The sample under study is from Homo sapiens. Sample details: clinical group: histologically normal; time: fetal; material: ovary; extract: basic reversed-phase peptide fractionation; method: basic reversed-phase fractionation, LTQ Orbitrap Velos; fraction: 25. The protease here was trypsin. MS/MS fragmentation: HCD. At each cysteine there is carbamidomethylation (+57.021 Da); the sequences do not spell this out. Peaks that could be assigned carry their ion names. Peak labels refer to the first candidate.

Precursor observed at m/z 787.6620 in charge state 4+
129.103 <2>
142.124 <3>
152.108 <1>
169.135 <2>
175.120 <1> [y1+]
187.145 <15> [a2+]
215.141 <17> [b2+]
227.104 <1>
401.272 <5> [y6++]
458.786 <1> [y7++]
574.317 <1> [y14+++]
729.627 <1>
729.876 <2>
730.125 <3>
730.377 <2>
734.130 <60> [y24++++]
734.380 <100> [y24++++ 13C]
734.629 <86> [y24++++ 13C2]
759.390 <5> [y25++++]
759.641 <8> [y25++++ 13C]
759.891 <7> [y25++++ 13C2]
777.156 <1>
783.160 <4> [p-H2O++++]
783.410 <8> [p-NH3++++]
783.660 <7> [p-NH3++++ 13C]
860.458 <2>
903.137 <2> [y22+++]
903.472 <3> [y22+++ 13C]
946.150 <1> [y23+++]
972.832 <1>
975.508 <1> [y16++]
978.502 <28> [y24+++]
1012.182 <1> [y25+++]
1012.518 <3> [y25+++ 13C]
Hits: {"LTPEEIERMVNDAEKFAEEDKKLKER": "90%"}
Modified residues: none
Elemental formula: C135H223N37O47S
Monoisotopic mass: 3146.5918 Da
Precursor mass error: +8.6 ppm
Intensity explained: 95%
Cleavages seen: 9 of 25
Organism: Homo sapiens
Neutral mass: 3146.619 Da